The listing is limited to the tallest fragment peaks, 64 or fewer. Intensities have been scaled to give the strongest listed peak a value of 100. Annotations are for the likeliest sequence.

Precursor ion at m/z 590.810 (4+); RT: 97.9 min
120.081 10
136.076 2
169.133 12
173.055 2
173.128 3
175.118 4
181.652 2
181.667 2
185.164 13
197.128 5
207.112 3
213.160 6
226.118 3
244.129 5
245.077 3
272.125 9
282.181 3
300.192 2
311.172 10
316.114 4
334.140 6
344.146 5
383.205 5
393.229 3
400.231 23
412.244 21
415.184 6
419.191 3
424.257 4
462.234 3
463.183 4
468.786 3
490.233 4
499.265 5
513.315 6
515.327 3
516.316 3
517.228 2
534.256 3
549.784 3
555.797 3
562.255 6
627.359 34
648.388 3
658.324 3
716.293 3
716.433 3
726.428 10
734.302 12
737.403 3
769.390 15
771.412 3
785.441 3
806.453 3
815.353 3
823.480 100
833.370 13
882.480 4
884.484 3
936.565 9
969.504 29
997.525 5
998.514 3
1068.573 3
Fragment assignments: 120.081: imm. F, 997.525: y9, 499.265: y9^2, 175.118: y1, 785.441: y7, 207.112: a2, 648.388: y6, 393.229: y7^2, 549.784: y10^2
Interpretation: FSAADKPVIFWTPDHGAFVVR
P(correct): 0.90
Competing matches: none found
Chemical formula: C113H162N28O28 | Intensity explained: 8% | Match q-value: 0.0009 | From protein: Possible conserved transmembrane alanine and glycine rich protein (Rv2721c, I6XF52) | Location: 315-335
Apparently also in the isolation window: DGVFADEVIPVNIPQR [z=3] - 173.055: b2, 272.125: b3, 400.231: y3, 419.191: b4, 490.233: b5, 513.315: y4, 627.359: y5, 726.428: y6, 734.302: b7, 823.480: y7, 833.370: b8, 936.565: y8

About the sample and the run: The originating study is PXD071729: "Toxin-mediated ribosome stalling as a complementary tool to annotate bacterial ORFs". The sample originates from Mycobacterium tuberculosis H37Rv. Proteolysis: trypsin. Spectra from Orbitrap Eclipse.